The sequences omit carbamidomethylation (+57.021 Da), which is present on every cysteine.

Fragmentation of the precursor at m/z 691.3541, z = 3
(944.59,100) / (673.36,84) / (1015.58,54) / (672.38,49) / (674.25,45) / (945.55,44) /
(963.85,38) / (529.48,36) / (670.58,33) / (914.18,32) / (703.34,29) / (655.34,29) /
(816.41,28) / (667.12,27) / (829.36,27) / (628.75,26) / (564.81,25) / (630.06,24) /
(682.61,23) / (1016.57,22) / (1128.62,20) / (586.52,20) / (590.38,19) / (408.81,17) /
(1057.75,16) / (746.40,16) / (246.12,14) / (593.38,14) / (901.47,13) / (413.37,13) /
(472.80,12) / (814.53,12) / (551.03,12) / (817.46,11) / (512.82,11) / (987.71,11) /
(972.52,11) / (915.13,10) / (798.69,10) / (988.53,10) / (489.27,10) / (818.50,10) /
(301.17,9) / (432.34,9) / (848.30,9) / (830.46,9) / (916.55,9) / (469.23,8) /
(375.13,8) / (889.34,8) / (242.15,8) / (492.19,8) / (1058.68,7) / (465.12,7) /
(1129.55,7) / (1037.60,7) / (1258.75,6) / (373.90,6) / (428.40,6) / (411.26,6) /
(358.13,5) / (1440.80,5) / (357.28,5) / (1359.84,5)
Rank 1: DM[Oxidation]VDLLLQLADDPELEVK
Probability correct: 99%
Also possible: none
Monoisotopic mass: 2071.0395 Da
Intensity explained: 46%
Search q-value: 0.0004
Residues the ladder does not order: D1-D4, Q8-L9, A10-D11, D12-L15
What each peak is: 246.12 y_2, 357.28 y_3-H2O, 375.13 y_3, 472.80 y_8++ or b_8++, 529.48 b_9++, 564.81 y_10++ or b_10++, 590.38 b_5, 628.75 y_11++, 703.34 b_6, 798.69 y_14++, 816.41 b_7, 817.46 b_7 M+1, 829.36 y_7, 830.46 y_7 M+1, 914.18 b_16++, 916.55 a_8, 944.59 y_8 or b_8, 963.85 b_17++, 1015.58 y_9, 1016.57 y_9 M+1, 1057.75 b_9, 1058.68 b_9 M+1, 1128.62 y_10 or b_10

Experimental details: Species: Populus tremula x Populus alba. Conditions of this sample: strain: INRA 717-1B4; material: leaf; extract: chitin bead affinity pull-down, SDS-PAGE gel slice in-gel tryptic digest. For digestion, trypsin was used. Spectra were acquired on LTQ Orbitrap Velos. Fragments were measured at unit resolution, so match them within 0.5 m/z.